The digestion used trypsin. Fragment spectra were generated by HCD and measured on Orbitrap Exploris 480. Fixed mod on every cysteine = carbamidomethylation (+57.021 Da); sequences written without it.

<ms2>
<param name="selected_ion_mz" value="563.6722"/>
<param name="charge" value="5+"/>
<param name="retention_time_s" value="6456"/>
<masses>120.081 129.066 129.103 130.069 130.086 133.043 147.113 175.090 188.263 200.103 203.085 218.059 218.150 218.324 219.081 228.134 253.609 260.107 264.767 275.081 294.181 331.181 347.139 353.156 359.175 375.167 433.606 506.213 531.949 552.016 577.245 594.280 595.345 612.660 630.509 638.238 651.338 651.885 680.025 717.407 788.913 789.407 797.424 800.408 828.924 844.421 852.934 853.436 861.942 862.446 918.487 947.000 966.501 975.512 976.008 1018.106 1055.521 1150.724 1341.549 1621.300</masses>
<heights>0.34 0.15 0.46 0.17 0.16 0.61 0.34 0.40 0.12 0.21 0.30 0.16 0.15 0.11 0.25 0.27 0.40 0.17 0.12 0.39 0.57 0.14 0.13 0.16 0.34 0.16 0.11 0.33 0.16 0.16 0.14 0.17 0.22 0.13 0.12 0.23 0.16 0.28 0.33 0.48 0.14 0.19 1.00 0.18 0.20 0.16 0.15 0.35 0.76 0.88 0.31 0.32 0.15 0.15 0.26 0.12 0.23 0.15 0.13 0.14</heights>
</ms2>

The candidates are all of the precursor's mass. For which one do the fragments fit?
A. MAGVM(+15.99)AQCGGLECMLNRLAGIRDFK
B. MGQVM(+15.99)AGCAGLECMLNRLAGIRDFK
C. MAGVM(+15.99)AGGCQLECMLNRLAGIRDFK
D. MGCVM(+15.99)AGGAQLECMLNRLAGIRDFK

A = MAGVM(+15.99)AQCGGLECMLNRLAGIRDFK.

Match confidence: probable, 95%
Other contenders: M(+15.99)AGVMAQCGGLECMLNRLAGIRDFK (unlikely, 5%)
Fragment matches (top candidate):
- 797.424: y13++
- 862.446: y14++ 13C
- 861.942: y14++
- 133.043: imm(C(cam))
- 294.181: y2+
- 717.407: y12++
- 129.103: y1-H2O+
- 175.090: a2+
- 275.081: internal CGG
- 853.436: y14-NH3++
- 359.175: b4+
- 120.081: imm(F)
- 147.113: y1+
- 506.213: b5+
- 947.000: y16++
- 918.487: y15++
- 203.085: b2+
- 651.885: y11++
- 228.134: internal LN
- 976.008: y17++ 13C
- 219.081: internal M(+15.99)A
- 1055.521: y18++
- 595.345: y10++
- 200.103: internal AQ
- 260.107: b3+
- 375.167: internal AGVM(+15.99)
- 531.949: y13+++
- 218.059: internal CG
- 130.086: y1-NH3+
- 129.066: internal AG
- 975.512: y17++
- 852.934: y14-H2O++
- 966.501: y17-H2O++
- 331.181: a4+
- 577.245: b6+
- 788.913: y13-NH3++
- 612.660: y15+++
- 347.139: internal M(+15.99)AQ